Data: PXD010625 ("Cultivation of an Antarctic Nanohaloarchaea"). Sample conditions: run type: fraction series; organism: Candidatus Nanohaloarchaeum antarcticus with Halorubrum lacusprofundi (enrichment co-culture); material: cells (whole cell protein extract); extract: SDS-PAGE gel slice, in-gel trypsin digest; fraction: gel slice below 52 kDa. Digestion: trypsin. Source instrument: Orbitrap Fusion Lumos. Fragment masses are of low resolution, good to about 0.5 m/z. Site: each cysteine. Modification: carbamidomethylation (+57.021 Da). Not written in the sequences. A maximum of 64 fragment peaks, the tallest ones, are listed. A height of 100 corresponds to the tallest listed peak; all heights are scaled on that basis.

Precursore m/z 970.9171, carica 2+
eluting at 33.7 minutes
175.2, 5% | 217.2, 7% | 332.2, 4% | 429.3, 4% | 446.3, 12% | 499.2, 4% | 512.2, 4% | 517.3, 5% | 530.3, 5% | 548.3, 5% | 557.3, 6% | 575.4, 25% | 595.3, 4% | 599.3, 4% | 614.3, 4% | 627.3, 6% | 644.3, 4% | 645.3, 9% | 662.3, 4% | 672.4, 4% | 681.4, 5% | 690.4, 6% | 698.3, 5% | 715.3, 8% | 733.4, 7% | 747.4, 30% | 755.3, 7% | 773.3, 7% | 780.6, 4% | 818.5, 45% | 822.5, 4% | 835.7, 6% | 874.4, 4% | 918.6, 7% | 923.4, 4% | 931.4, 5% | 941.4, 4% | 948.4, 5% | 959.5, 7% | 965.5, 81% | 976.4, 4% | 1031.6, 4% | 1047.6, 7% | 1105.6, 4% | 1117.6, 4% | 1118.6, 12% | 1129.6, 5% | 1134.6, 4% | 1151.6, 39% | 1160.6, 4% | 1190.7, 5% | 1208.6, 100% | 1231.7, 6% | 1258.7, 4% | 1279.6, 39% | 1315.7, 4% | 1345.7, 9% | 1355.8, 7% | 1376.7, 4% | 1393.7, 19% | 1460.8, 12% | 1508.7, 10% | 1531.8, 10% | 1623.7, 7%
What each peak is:
  175.2 y1 +R
  446.3 y4 +SAL
  575.4 y5 +E
  690.4 y6 +D
  747.4 y7 +G
  818.5 y8 +A
  965.5 y9 +F
  1151.6 y10 +W
  1208.6 y11 +G
  1279.6 y12 +A
  1393.7 y13 +N
  1508.7 y14 +D
  1623.7 y15 +D
  217.2 b2 +TD
  548.3 b5 +TDD
  662.3 b6 +N
  733.4 b7 +A
  976.4 b9 +GW
  429.3 y4-17
  557.3 y5-18
  672.4 y6-18
  1134.6 y10-17
  1190.7 y11-18
  1376.7 y13-17
  530.3 b5-18
  644.3 b6-18
  645.3 b6-17
  715.3 b7-18
  773.3 b8-17
  959.5 b9-17
  1105.6 b10-18
Sequence: TDTDDNAGWFAGDESALR
Probability: 0.99
Also possible: none close
Modified residues: none; Theoretical neutral mass: 1939.8184 Da; Precursor mass error: +0.6 ppm; Share of listed intensity explained: 74%; Bond coverage: 14 of 17; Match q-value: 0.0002; Neutral mass: 1939.820 Da; Stretches of unproven order: T1-D2, S15-L17